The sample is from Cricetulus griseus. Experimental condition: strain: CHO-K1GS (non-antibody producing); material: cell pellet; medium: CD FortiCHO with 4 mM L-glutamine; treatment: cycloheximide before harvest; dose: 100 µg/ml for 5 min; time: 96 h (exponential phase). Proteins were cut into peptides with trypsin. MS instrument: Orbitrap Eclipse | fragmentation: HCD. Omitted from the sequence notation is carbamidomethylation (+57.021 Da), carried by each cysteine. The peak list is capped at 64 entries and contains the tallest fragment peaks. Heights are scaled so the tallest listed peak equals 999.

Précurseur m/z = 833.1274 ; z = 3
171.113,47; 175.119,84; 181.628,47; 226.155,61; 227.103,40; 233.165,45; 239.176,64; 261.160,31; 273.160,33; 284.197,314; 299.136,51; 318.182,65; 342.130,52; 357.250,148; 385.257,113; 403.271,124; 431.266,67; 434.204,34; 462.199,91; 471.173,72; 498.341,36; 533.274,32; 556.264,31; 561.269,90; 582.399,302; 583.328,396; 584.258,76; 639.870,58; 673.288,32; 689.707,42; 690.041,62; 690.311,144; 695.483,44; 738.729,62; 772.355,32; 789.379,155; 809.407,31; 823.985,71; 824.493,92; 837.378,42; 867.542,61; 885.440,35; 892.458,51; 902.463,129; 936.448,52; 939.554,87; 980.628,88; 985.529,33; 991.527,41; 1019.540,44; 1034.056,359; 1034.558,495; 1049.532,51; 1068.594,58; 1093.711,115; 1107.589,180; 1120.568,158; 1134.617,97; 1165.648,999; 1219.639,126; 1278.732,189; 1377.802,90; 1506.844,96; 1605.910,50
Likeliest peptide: LGIFPSNYVEVLPEDEIPKPIK, near certain, 99%
Mods: none
Elemental formula: C118H185N25O34
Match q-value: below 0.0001
Observed mass: 2496.360 Da
Annotated peaks: b2+ 171.113, internal PK 226.155, internal PE 227.103, internal IF-CO 233.165, internal IF 261.160, b3+ 284.197, internal PSN 299.136, internal GIF 318.182, internal PED 342.130, y3+ 357.250, a4+ 403.271, b4+ 431.266, internal PSNY 462.199, internal PEDE 471.173, internal PSNYV 561.269, y5+ 582.399, y10++ 583.328, internal PEDEI 584.258, y11++ 639.870, internal PSNYVE 690.311, y6+ 695.483, y19+++ 738.729, b8+ 892.458, y8+ 939.554, y17++ 985.529, b9+ 991.527, y18++ 1034.056, y18++ isotope 1034.558, y9+ 1068.594, y19++ 1107.589, b10+ 1120.568, y10+ 1165.648, b11+ 1219.639, y11+ 1278.732, y12+ 1377.802, y13+ 1506.844, y14+ 1605.910